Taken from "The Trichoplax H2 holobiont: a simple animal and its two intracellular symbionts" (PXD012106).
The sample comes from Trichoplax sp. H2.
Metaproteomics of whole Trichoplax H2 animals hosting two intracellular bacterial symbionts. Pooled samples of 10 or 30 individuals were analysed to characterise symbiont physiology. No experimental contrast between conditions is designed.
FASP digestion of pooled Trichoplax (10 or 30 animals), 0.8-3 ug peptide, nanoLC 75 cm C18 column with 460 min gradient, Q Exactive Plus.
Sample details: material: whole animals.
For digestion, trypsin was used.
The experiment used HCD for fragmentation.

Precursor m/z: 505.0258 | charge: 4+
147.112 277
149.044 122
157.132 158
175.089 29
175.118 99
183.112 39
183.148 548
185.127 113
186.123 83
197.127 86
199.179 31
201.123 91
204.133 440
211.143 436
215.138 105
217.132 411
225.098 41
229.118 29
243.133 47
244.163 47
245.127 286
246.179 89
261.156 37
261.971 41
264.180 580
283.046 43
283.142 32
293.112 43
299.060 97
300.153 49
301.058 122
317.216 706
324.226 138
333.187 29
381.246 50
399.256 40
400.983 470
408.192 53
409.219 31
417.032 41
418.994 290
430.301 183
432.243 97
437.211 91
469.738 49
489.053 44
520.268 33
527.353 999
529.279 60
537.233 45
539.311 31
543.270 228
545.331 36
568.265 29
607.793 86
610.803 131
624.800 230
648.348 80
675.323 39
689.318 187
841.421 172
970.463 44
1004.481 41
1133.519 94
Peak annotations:
m/z 147.11: y1
m/z 204.13: y2
m/z 317.22: y3
m/z 430.30: y4
m/z 527.35: y5
m/z 264.18: y5 2+
m/z 185.13: b2
m/z 300.15: b3
m/z 437.21: b4
m/z 841.42: b7
m/z 469.74: b8 2+
m/z 543.27: b9 2+
m/z 624.80: b10 2+
m/z 689.32: b11 2+
m/z 186.12: y2-H2O
m/z 157.13: a2
m/z 409.22: a4
m/z 183.15: int(IP-CO)
m/z 201.12: int(LD-CO)
m/z 211.14: int(IP)
m/z 215.14: int(EI-CO)
m/z 217.13: int(PF-CO)
m/z 229.12: int(LD)
m/z 243.13: int(EI)
m/z 245.13: int(PF)
m/z 293.11: int(YE)
m/z 324.23: int(IPI)
m/z 381.25: int(PILG)
m/z 408.19: int(PFY)
m/z 537.23: int(EPFY)
Sequence: ALDHKFEPFYEIPILGK (very high)
Modified residues: none; Formula: C98H145N21O25; Precursor mass error: +1.0 ppm; Backbone bonds with an ion: 13 of 16; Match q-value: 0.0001; Stretches of unproven order: A1-L2, K5-E7